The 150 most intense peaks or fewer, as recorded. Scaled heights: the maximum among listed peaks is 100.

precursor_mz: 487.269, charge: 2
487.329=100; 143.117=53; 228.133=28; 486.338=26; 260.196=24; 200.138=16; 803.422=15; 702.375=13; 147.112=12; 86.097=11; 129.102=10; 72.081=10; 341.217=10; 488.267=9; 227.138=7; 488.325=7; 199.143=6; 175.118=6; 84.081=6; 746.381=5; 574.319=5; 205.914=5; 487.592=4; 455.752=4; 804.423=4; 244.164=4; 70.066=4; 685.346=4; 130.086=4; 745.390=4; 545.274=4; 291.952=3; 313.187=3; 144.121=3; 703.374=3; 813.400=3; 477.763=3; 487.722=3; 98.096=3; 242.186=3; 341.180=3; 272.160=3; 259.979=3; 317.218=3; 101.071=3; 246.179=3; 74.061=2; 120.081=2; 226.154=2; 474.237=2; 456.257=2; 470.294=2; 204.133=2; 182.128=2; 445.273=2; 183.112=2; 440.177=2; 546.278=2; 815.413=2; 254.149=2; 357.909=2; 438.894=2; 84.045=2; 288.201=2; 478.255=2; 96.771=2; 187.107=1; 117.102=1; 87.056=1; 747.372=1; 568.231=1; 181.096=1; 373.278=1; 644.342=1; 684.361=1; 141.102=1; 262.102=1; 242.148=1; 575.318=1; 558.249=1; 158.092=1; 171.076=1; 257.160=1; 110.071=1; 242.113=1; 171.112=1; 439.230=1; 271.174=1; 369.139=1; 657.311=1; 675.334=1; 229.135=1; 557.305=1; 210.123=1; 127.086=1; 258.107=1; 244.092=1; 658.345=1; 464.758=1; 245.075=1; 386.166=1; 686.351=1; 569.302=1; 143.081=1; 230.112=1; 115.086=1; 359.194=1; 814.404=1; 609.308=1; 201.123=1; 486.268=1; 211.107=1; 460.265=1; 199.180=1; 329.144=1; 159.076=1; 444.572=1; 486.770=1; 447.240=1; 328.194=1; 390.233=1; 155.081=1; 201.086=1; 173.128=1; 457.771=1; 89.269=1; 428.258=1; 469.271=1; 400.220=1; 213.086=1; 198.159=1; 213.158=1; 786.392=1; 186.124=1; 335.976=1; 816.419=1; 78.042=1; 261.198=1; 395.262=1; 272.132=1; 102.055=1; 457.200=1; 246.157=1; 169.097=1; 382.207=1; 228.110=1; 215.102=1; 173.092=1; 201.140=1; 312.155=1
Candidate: [Carbamidomethyl]-LTQEQAVK
Certainty: 85%
Modifications: carbamidomethylation on the N-terminus; Bond coverage: 7 of 7; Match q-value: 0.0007
Annotated peaks:
mz,ion
147.112,y1
246.179,y2
317.218,y3
445.273,y4
574.319,y5
702.375,y6
803.422,y7
171.112,b1
272.160,b2
400.220,b3
657.311,b5
129.102,y1-H2O
130.086,y1-NH3
684.361,y6-H2O
685.346,y6-NH3
786.392,y7-NH3
254.149,b2-H2O
382.207,b3-H2O
143.117,a1
244.164,a2
478.255,precursor-H2O++
329.144,internal-EQA
386.166,internal-QEQ
457.200,internal-QEQA
72.081,imm. V
74.061,imm. T
84.045,imm. E-H2O
84.081,imm. K-NH3
86.097,imm. L/I
101.071,imm. Q
102.055,imm. E
144.121,a1 M+1
575.318,y5 M+1
686.351,y6-NH3 M+1
703.374,y6 M+1
804.423,y7 M+1

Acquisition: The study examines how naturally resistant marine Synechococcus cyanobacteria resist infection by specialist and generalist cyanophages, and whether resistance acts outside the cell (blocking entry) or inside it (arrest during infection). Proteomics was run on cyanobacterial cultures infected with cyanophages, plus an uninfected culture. The sample: organism: Synechococcus; treatment: cyanophage infection. Peptides were generated by digestion with trypsin. Fragment spectra were generated by HCD and measured on Q Exactive.